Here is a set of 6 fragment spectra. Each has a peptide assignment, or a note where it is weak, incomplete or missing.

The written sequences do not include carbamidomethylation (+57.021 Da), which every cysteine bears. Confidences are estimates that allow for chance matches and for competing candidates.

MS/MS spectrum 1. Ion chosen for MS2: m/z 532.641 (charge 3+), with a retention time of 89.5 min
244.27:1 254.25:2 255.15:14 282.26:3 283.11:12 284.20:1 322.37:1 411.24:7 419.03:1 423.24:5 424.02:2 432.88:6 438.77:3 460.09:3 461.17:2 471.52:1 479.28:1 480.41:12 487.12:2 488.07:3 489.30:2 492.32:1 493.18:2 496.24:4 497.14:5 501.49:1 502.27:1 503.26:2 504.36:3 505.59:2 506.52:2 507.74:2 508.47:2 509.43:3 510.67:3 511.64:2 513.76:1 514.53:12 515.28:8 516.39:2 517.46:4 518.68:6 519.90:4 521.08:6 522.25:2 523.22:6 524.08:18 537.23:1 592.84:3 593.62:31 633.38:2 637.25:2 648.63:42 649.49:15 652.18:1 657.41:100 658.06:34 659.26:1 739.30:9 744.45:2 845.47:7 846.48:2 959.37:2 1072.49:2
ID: no reliable match

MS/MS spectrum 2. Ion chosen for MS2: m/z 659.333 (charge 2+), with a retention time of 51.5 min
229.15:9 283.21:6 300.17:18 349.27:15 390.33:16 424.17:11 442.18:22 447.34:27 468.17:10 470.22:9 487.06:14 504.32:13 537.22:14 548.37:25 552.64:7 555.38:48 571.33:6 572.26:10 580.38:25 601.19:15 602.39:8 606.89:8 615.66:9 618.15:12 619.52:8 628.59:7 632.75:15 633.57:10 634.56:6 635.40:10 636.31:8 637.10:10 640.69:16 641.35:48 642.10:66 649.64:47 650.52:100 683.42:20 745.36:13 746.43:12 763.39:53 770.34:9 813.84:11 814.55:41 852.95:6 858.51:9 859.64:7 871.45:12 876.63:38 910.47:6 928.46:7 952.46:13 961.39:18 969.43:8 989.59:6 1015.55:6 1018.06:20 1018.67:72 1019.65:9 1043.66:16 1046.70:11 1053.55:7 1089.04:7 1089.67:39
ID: NNAGFMQSLTTK(+6) [fairly high, 95%]
What each peak is:
229.15 9 b2+
283.21 6 b3-NH3+
300.17 18 b3+
349.27 15 none
390.33 16 none
424.17 11 none
442.18 22 none
447.34 27 none
468.17 10 y4+
470.22 9 none
487.06 14 none
504.32 13 b5+
537.22 14 none
548.37 25 none
552.64 7 none
555.38 48 y5+
571.33 6 none
572.26 10 none
580.38 25 none
601.19 15 none
602.39 8 none
606.89 8 none
615.66 9 none
618.15 12 none
619.52 8 none
628.59 7 none
632.75 15 none
633.57 10 none
634.56 6 none
635.40 10 b6+
636.31 8 none
637.10 10 none
640.69 16 none
641.35 48 none
642.10 66 none
649.64 47 none
650.52 100 p-H2O++
683.42 20 y6+
745.36 13 b7-H2O+
746.43 12 none
763.39 53 b7+
770.34 9 none
813.84 11 none
814.55 41 y7+
852.95 6 none
858.51 9 none
859.64 7 none
871.45 12 none
876.63 38 none
910.47 6 none
928.46 7 none
952.46 13 none
961.39 18 y8+
969.43 8 none
989.59 6 none
1015.55 6 none
1018.06 20 none
1018.67 72 y9+
1019.65 9 y9+ isotope
1043.66 16 none
1046.70 11 none
1053.55 7 none
1089.04 7 none
1089.67 39 y10+

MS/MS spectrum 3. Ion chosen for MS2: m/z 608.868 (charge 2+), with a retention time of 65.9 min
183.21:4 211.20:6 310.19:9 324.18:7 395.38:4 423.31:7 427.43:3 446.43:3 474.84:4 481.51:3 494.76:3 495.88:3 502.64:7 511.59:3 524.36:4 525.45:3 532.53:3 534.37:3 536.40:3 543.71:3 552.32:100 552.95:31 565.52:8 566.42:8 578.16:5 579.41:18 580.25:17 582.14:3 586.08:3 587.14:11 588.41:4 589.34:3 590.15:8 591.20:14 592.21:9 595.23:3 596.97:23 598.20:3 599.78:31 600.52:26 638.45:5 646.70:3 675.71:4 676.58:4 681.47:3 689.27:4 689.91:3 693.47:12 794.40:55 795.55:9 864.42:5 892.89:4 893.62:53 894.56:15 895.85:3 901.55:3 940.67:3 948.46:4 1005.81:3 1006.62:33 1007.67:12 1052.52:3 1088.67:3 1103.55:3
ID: IPIVTNPESLK(+6) [high, 99%]
What each peak is:
183.21 4 a2+
211.20 6 b2+
310.19 9 none
324.18 7 b3+
395.38 4 a4+
423.31 7 b4+
427.43 3 none
446.43 3 none
474.84 4 none
481.51 3 none
494.76 3 none
495.88 3 none
502.64 7 none
511.59 3 none
524.36 4 b5+
525.45 3 none
532.53 3 none
534.37 3 none
536.40 3 none
543.71 3 none
552.32 100 y10++
552.95 31 none
565.52 8 none
566.42 8 none
578.16 5 none
579.41 18 y5+
580.25 17 none
582.14 3 none
586.08 3 none
587.14 11 none
588.41 4 none
589.34 3 none
590.15 8 none
591.20 14 none
592.21 9 none
595.23 3 none
596.97 23 none
598.20 3 none
599.78 31 p-H2O++
600.52 26 none
638.45 5 b6+
646.70 3 none
675.71 4 none
676.58 4 none
681.47 3 none
689.27 4 none
689.91 3 none
693.47 12 y6+
794.40 55 y7+
795.55 9 y7+ isotope
864.42 5 b8+
892.89 4 none
893.62 53 y8+
894.56 15 y8+ isotope
895.85 3 none
901.55 3 none
940.67 3 none
948.46 4 none
1005.81 3 none
1006.62 33 y9+
1007.67 12 y9+ isotope
1052.52 3 none
1088.67 3 none
1103.55 3 none

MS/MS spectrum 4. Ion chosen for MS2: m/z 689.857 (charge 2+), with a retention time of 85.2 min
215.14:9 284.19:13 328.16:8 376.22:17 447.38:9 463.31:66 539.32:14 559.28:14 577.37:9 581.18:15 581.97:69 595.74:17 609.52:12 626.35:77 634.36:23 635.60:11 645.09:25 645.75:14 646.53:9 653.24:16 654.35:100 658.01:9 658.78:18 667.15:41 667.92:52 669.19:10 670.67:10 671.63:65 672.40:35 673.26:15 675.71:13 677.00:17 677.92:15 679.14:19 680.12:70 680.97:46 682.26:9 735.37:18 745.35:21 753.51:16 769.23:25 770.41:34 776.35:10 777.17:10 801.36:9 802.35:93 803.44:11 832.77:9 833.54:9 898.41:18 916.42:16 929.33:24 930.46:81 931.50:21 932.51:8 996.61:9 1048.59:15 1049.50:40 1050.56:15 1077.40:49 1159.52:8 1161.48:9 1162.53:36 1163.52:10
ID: TSIFQGLYSSNR(+6) [medium, 80%]; alternatively other [very low, 20%]
What each peak is:
215.14 9 none
284.19 13 b3-H2O+
328.16 8 none
376.22 17 none
447.38 9 none
463.31 66 none
539.32 14 y9++
559.28 14 b5-H2O+
577.37 9 b5+
581.18 15 none
581.97 69 none
595.74 17 y10++
609.52 12 none
626.35 77 none
634.36 23 b6+
635.60 11 none
645.09 25 none
645.75 14 none
646.53 9 none
653.24 16 none
654.35 100 none
658.01 9 none
658.78 18 none
667.15 41 none
667.92 52 none
669.19 10 none
670.67 10 none
671.63 65 none
672.40 35 none
673.26 15 none
675.71 13 none
677.00 17 none
677.92 15 none
679.14 19 none
680.12 70 none
680.97 46 none
682.26 9 none
735.37 18 none
745.35 21 y6+
753.51 16 none
769.23 25 none
770.41 34 none
776.35 10 none
777.17 10 none
801.36 9 none
802.35 93 y7+
803.44 11 y7+ isotope
832.77 9 none
833.54 9 none
898.41 18 none
916.42 16 none
929.33 24 none
930.46 81 y8+
931.50 21 y8+ isotope
932.51 8 none
996.61 9 none
1048.59 15 none
1049.50 40 none
1050.56 15 none
1077.40 49 y9+
1159.52 8 none
1161.48 9 none
1162.53 36 none
1163.52 10 none

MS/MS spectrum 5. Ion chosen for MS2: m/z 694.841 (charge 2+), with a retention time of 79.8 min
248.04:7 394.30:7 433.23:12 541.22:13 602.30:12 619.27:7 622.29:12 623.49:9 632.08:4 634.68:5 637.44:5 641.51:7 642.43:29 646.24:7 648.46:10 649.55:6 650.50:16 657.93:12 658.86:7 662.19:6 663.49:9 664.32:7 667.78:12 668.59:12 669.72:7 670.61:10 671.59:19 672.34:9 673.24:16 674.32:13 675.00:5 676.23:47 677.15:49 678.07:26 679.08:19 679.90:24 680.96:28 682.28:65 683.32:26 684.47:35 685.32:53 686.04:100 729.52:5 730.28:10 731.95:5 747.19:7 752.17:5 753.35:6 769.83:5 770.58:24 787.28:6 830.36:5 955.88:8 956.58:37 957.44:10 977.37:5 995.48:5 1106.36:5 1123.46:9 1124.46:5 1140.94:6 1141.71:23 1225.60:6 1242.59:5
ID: CSGQWQTFQLK(+6) [high, 99%]
What each peak is:
248.04 7 b2+
394.30 7 y3+
433.23 12 b4+
541.22 13 none
602.30 12 b5-NH3+
619.27 7 b5+
622.29 12 none
623.49 9 none
632.08 4 none
634.68 5 none
637.44 5 none
641.51 7 none
642.43 29 y5+
646.24 7 none
648.46 10 none
649.55 6 none
650.50 16 none
657.93 12 none
658.86 7 none
662.19 6 none
663.49 9 none
664.32 7 none
667.78 12 none
668.59 12 none
669.72 7 none
670.61 10 none
671.59 19 none
672.34 9 none
673.24 16 none
674.32 13 none
675.00 5 none
676.23 47 none
677.15 49 none
678.07 26 none
679.08 19 none
679.90 24 none
680.96 28 none
682.28 65 none
683.32 26 none
684.47 35 none
685.32 53 none
686.04 100 p-H2O++
729.52 5 none
730.28 10 b6-NH3+
731.95 5 none
747.19 7 none
752.17 5 none
753.35 6 none
769.83 5 none
770.58 24 y6+
787.28 6 none
830.36 5 b7-H2O+
955.88 8 none
956.58 37 y7+
957.44 10 y7+ isotope
977.37 5 b8-H2O+
995.48 5 b8+
1106.36 5 none
1123.46 9 b9+
1124.46 5 b9+ isotope
1140.94 6 none
1141.71 23 y9+
1225.60 6 none
1242.59 5 none

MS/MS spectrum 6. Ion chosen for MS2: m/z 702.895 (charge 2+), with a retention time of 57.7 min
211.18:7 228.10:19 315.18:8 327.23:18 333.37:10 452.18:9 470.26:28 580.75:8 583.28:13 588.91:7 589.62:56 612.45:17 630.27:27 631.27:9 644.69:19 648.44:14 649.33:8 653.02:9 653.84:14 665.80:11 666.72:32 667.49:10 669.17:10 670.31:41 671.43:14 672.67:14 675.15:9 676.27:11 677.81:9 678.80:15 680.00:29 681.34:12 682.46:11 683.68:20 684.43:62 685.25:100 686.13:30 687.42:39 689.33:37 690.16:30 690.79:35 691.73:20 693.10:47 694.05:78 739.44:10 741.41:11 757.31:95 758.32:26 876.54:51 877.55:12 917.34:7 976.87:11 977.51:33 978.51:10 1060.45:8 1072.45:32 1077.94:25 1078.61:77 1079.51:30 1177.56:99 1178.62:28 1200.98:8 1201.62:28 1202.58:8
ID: VQVTTLSSIHEGK(+6) [high, 99%]
What each peak is:
211.18 7 b2-NH3+
228.10 19 b2+
315.18 8 none
327.23 18 b3+
333.37 10 none
452.18 9 none
470.26 28 none
580.75 8 none
583.28 13 none
588.91 7 none
589.62 56 y11++
612.45 17 none
630.27 27 none
631.27 9 none
644.69 19 none
648.44 14 none
649.33 8 none
653.02 9 none
653.84 14 none
665.80 11 none
666.72 32 none
667.49 10 none
669.17 10 none
670.31 41 none
671.43 14 none
672.67 14 none
675.15 9 none
676.27 11 y6+
677.81 9 none
678.80 15 none
680.00 29 none
681.34 12 none
682.46 11 none
683.68 20 none
684.43 62 none
685.25 100 none
686.13 30 none
687.42 39 none
689.33 37 none
690.16 30 none
690.79 35 none
691.73 20 none
693.10 47 none
694.05 78 p-H2O++
739.44 10 none
741.41 11 none
757.31 95 none
758.32 26 none
876.54 51 y8+
877.55 12 y8+ isotope
917.34 7 none
976.87 11 none
977.51 33 y9+
978.51 10 y9+ isotope
1060.45 8 y10-H2O+
1072.45 32 none
1077.94 25 none
1078.61 77 y10+
1079.51 30 y10+ isotope
1177.56 99 y11+
1178.62 28 none
1200.98 8 none
1201.62 28 none
1202.58 8 none

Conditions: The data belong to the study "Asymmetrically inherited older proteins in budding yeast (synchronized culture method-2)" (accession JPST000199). Sample organism: Saccharomyces cerevisiae. Digestion of the proteins employed trypsin. Acquisition instrument: LTQ Orbitrap. Expect fragment mass errors of up to 0.5 m/z.